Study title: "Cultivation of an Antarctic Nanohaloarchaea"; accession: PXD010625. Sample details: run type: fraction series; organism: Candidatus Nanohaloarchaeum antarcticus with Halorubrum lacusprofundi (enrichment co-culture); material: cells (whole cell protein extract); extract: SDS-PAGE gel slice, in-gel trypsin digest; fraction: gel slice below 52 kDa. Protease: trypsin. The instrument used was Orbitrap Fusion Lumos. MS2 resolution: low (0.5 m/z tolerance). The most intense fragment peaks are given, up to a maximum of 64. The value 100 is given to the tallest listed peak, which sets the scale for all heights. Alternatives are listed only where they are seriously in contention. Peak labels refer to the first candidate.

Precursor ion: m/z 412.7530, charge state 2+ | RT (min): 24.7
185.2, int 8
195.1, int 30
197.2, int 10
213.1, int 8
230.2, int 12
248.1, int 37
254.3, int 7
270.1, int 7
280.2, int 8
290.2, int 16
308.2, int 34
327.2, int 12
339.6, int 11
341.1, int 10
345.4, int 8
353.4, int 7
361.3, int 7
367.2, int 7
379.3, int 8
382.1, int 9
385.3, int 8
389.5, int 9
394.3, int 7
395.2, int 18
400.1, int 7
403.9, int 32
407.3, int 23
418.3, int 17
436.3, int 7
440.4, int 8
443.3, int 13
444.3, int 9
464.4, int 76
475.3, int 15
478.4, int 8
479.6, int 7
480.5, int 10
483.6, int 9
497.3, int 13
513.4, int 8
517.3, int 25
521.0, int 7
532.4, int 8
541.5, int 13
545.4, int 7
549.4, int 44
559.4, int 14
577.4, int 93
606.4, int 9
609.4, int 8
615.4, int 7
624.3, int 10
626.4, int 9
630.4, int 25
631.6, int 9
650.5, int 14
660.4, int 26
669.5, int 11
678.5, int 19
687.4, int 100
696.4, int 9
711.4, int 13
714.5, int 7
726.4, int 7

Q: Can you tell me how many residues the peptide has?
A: It contains 8 residues.

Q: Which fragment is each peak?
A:
248.1	y2
361.3	y3
418.3	y4
517.3	y5
630.4	y6
687.4	y7
195.1	b2
308.2	b3
407.3	b4
464.4	b5
577.4	b6
678.5	b7
669.5	y7-H2O
290.2	b3-H2O
559.4	b6-H2O
660.4	b7-H2O
280.2	a3
379.3	a4
436.3	a5
403.9	parent-H2O++
631.6	y6 isotope

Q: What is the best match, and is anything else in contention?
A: HGLVGLTK 99%

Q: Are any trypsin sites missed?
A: Missed sites: 0.